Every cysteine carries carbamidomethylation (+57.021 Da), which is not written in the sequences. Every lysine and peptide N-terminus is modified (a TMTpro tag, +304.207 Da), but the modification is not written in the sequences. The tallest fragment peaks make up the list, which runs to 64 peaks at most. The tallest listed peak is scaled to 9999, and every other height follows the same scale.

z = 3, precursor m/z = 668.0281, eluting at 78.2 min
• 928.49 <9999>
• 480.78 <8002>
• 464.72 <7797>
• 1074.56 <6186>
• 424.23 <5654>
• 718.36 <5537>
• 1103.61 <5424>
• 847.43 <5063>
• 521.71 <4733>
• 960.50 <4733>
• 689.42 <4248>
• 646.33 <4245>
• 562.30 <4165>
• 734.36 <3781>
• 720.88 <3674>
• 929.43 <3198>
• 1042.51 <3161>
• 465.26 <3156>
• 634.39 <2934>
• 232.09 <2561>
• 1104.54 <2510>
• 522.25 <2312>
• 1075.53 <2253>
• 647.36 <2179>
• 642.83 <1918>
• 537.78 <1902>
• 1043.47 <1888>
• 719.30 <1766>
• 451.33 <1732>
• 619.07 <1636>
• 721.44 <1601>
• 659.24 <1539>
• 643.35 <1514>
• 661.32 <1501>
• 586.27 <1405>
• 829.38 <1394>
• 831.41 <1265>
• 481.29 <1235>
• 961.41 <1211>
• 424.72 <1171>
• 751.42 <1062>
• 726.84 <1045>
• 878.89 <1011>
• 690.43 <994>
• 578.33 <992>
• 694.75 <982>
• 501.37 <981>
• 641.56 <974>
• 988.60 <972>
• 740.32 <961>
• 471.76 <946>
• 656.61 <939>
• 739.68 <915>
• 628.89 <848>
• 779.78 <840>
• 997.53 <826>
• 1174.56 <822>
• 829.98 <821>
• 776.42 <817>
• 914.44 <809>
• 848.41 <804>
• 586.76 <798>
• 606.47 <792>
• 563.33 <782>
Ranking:
#1 GEQDLLNPIGVNCIR - firm
Chemical formula: C79[13C]7H145N23[15N]2O27S; Calculated mass: 2001.0638 Da; Error: -0.7 ppm; Matched intensity: 53%; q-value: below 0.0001; Observed mass: 2001.062 Da
Assigned peaks: y4 = 562.30 | y5 +V = 661.32 | y6 +G = 718.36 | y7 +I = 831.41 | y8 +P = 928.49 | y8²⁺ = 464.72 | y9 +N = 1042.51 | y9²⁺ = 521.71 | y10²⁺ +L = 578.33 | b4 = 734.36 | b5 +L = 847.43 | b6 +L = 960.50 | b7 +N = 1074.56 | b7²⁺ = 537.78 | b8²⁺ +P = 586.27 | b9²⁺ +I = 642.83 | b11²⁺ +GV = 720.88 | b14²⁺ +NCI = 914.44 | b5-H2O = 829.38 | y4+i = 563.33 | y6+i = 719.30 | b5+i = 848.41 | y8+i = 929.43 | b6+i = 961.41 | y9+i = 1043.47 | b7+i = 1075.53

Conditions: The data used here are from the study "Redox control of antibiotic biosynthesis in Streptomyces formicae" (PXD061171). Sample organism: Streptomyces formicae. Experimental condition: material: whole-cell biomass; medium: SFM agar; time: 5 days growth. For digestion, trypsin was used. Mass spectrometer: Orbitrap Eclipse. Fragmentation method: CID. Fragment tolerance: 0.5 m/z.